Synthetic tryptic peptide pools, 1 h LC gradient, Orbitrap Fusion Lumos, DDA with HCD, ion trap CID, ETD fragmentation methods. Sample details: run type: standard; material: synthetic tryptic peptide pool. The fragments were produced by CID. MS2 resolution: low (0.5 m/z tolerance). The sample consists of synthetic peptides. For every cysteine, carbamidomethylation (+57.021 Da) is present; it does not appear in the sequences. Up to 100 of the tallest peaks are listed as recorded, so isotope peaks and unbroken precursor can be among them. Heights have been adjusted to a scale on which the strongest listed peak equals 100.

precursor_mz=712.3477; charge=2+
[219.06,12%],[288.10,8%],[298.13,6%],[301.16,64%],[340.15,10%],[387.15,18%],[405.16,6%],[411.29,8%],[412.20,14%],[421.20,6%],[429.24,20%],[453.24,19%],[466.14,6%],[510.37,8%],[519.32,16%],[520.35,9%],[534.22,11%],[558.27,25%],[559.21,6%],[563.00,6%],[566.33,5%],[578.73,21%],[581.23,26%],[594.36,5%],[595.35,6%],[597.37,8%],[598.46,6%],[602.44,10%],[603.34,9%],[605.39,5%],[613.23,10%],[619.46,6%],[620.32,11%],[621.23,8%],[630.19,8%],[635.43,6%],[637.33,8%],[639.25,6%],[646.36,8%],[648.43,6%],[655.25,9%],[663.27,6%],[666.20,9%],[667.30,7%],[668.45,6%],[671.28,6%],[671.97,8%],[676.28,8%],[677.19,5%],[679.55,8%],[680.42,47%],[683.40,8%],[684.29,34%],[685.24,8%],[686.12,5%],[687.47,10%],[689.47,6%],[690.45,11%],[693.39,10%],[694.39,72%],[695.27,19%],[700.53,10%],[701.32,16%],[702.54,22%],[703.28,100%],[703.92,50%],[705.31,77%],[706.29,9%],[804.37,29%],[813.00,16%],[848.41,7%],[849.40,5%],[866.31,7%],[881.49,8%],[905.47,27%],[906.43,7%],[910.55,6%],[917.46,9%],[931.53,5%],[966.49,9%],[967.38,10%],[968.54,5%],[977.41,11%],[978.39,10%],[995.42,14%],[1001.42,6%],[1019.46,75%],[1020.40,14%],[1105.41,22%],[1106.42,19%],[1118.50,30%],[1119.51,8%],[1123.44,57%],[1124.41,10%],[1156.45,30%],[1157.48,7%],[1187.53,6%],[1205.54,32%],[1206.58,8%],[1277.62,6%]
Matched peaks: 219.06 = b2; 288.10 = b3-H2O; 301.16 = y3; 387.15 = b4-H2O; 405.16 = b4; 411.29 = y4-H2O; 412.20 = y4-NH3; 429.24 = y4; 453.24 = y8++; 510.37 = y9++; 519.32 = b5; 558.27 = y5; 559.21 = y5 isotope; 620.32 = b6; 701.32 = b7-H2O; 703.28 = parent-H2O++; 705.31 = y6; 706.29 = y6 isotope; 804.37 = y7; 848.41 = b8-H2O; 866.31 = b8; 905.47 = y8; 906.43 = y8 isotope; 967.38 = a9; 977.41 = b9-H2O; 995.42 = b9; 1001.42 = y9-H2O; 1019.46 = y9; 1020.40 = y9 isotope; 1105.41 = b10-H2O; 1118.50 = y10; 1119.51 = y10 isotope; 1123.44 = b10; 1124.41 = b10 isotope; 1187.53 = y11-H2O; 1205.54 = y11; 1206.58 = y11 isotope; 1277.62 = b12
ID: M[+15.9949]ASVNTVFEQPGK
Confidence in the match: near certain
Alternative assignments: none
Matched intensity: 53%
Backbone bonds with an ion: 10 of 12
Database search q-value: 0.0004
Neutral mass: 1422.681 Da